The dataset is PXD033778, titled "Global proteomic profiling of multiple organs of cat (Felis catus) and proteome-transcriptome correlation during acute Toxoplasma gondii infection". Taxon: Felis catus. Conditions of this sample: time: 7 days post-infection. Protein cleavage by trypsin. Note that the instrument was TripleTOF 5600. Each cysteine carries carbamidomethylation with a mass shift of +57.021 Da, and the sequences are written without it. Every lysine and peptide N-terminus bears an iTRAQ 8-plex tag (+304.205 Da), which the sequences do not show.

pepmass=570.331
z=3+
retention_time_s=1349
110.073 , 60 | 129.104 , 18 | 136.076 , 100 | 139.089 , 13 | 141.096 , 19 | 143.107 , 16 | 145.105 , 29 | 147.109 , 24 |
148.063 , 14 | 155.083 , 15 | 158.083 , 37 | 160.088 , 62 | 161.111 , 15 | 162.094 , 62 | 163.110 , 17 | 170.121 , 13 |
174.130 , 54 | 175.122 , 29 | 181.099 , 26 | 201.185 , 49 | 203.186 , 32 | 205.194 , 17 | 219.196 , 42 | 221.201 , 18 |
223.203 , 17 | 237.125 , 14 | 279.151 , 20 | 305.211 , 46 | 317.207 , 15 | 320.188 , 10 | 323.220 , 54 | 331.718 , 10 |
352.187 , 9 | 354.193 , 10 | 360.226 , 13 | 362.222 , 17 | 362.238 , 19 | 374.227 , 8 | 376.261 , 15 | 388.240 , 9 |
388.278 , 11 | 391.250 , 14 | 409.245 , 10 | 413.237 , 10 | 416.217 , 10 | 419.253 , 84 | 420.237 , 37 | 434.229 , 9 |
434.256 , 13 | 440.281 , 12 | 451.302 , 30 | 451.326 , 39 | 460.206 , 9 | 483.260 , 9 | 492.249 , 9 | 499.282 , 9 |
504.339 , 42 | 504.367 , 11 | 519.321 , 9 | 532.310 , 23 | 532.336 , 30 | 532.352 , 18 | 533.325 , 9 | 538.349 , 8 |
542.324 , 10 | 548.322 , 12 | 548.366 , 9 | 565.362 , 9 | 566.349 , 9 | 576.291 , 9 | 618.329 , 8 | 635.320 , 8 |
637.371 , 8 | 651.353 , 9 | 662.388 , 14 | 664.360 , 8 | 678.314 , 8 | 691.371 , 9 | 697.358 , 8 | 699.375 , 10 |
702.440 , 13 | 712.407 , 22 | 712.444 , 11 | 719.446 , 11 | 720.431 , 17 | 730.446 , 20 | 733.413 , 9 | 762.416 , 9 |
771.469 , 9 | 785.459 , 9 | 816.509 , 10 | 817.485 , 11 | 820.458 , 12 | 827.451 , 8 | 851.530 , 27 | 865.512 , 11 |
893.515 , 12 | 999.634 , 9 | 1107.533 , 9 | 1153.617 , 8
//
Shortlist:
1. NLPTYPGPNK - 99%
Formula: C64[13C]14H125N19[15N]2O21 | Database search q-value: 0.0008 | Organism: Felis catus
Marked peaks: 136.08 = immonium Y, 331.72 = y3^2, 360.23 = y4^2, 419.25 = b1, 451.33 = y1, 504.34 = a2, 532.34 = b2, 565.36 = y2, 637.37 = y9-17^2, 712.44 = b4-18, 719.45 = y4, 730.45 = b4, 816.51 = y5, 865.51 = a5, 893.52 = b5